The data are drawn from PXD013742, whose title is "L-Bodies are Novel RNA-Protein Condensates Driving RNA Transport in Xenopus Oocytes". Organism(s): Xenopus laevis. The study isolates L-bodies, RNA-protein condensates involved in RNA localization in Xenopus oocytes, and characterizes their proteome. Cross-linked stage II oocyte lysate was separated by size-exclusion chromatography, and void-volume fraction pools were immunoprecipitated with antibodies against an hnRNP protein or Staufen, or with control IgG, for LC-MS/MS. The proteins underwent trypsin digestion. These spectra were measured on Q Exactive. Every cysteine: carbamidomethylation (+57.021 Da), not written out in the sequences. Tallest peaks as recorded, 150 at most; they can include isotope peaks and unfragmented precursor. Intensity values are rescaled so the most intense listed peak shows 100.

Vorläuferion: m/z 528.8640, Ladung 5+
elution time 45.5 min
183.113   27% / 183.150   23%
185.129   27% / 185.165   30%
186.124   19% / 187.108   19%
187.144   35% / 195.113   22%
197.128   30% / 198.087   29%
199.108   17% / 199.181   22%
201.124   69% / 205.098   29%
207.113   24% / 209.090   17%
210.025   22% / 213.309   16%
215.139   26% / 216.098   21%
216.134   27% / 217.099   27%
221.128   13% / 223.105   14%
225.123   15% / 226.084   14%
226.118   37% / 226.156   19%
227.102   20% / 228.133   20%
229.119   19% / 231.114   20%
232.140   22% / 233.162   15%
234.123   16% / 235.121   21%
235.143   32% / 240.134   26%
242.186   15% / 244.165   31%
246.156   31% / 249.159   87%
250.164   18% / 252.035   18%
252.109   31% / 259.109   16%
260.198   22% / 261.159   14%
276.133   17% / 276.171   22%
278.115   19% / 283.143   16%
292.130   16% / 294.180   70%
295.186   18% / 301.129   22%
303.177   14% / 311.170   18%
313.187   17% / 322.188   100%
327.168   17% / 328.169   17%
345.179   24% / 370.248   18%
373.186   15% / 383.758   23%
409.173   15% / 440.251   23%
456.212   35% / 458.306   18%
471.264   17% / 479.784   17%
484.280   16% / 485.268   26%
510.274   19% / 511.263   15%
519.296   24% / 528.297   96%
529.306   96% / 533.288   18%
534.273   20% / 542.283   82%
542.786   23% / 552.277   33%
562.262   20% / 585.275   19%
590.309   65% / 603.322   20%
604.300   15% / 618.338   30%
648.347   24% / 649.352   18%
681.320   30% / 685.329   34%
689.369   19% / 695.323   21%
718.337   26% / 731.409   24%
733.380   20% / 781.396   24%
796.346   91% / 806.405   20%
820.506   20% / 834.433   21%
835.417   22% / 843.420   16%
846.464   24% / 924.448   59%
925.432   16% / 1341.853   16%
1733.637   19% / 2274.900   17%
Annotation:
322.19: y2
796.35: y6
542.28: b9^2
924.45: y7
226.12: y3^2
552.28: y4
681.32: y5
542.79: b9^2+i
695.32: y11^2
370.25: b3
313.19: internal LQA
276.13: internal AGF
242.19: b2
373.19: internal PAGF
Ranked matches:
1. KLQALDYHNPAGFNFKDETEFR: 0.99
Mods: none
Chemical formula: C120H174N32O36
Calculated mass: 2639.2769 Da
Explained intensity: 19%
Bond coverage: 10 of 21
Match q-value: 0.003